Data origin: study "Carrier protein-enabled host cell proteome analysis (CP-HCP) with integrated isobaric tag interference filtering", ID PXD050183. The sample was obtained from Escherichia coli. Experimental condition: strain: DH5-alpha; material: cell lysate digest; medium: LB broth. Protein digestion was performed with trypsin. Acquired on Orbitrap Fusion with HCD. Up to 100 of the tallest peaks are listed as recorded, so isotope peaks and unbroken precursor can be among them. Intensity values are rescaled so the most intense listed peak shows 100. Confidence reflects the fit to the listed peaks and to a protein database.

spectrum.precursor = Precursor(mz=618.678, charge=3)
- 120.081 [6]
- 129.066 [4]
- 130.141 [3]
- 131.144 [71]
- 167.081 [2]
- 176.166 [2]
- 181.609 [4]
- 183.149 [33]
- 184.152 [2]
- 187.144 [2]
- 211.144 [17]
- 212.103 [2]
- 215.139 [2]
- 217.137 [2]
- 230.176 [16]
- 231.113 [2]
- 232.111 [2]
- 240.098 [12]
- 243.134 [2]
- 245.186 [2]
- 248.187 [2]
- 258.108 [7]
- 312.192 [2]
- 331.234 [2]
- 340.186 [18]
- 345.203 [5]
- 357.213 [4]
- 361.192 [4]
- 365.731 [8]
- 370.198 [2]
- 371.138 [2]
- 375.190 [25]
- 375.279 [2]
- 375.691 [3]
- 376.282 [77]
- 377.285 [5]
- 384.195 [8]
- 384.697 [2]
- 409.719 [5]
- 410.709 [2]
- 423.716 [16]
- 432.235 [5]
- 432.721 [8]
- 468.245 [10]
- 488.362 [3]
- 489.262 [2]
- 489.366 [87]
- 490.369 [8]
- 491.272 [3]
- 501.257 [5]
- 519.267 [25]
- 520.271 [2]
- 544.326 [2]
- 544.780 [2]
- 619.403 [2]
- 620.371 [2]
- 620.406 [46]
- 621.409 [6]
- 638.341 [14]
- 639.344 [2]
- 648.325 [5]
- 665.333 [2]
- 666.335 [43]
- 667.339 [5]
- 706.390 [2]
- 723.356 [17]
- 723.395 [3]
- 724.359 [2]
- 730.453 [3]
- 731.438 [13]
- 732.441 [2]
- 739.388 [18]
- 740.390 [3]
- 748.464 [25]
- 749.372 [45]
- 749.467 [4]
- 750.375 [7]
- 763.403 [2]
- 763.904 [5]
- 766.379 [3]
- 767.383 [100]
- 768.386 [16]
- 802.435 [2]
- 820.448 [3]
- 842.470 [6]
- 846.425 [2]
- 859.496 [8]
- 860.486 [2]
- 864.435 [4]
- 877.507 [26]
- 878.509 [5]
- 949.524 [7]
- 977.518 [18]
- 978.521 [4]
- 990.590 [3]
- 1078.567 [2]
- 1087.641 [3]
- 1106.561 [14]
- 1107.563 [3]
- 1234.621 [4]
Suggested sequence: (+229.16)-DSSFTPIEQMLK(+229.16)
Est. probability: 0.99
Monoisotopic mass: 1853.0010 Da | Explained intensity: 82% | Bond coverage: 11 of 11 | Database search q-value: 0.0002 | From protein: Transcriptional repressor MprA (mprA, P0ACS1) | Location: 2-13 | Precursor neutral mass: 1853.012 Da
Fragment ions:
120.081 immonium F
130.141 reporter ion
131.144 reporter ion
183.149 int(PI-CO)
184.152 int(PI-CO) iso1
211.144 int(PI)
215.139 int(IE-CO)
240.098 int(EQ-H2O)
243.134 int(IE)
245.186 y2^2+
258.108 int(EQ)
312.192 int(TPI)
340.186 int(PIE)
345.203 b1
376.282 y1
377.285 y1 iso1
432.235 b2
468.245 int(PIEQ)
489.366 y2
490.369 y2 iso1
491.272 a3
501.257 b3-H2O
519.267 b3
520.271 b3 iso1
544.326 y7^2+
620.406 y3
621.409 y3 iso1
638.341 a4
639.344 a4 iso1
648.325 b4-H2O
666.335 b4
667.339 b4 iso1
730.453 y4-H2O
731.438 y4-NH3
732.441 y4-NH3 iso1
739.388 a5
740.390 a5 iso1
748.464 y4
749.372 b5-H2O
749.467 y4 iso1
750.375 b5-H2O iso1
767.383 b5
768.386 b5 iso1
846.425 b6-H2O
859.496 y5-H2O
860.486 y5-NH3
864.435 b6
877.507 y5
878.509 y5 iso1
949.524 a7
977.518 b7
978.521 b7 iso1
990.590 y6
1078.567 a8
1087.641 y7
1106.561 b8
1107.563 b8 iso1
1234.621 b9